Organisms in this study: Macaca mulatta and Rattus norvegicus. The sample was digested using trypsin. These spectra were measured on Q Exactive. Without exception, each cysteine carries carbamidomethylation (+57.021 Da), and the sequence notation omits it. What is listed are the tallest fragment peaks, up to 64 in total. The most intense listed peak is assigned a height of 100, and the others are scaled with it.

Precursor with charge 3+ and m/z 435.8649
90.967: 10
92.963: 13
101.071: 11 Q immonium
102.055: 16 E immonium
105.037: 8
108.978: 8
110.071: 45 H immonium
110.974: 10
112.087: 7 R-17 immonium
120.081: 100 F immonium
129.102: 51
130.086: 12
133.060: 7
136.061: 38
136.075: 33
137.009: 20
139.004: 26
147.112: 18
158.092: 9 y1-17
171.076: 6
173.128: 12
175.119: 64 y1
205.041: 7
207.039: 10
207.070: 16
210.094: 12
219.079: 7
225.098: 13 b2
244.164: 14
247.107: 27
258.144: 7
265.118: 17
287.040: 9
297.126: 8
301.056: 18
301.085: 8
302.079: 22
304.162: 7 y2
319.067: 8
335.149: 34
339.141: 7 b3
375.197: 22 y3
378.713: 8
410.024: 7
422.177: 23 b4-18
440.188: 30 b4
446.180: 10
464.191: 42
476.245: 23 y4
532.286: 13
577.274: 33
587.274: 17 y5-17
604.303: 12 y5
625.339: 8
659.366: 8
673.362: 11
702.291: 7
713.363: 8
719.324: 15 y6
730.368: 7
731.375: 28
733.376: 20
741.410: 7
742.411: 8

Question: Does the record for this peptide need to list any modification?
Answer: No modifications to list.

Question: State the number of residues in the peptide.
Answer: A total of 11 residues.

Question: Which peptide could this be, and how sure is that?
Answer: HSNTFDQTAER
Assignment confidence: confident
Other contenders: n/a

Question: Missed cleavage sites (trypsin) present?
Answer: Zero.

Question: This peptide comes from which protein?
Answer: TSC22 domain family member 2 (TSC22D2, A0A5F7ZQI2, Macaca mulatta), residues 204 to 214; it is shared, with other genes numbering 1.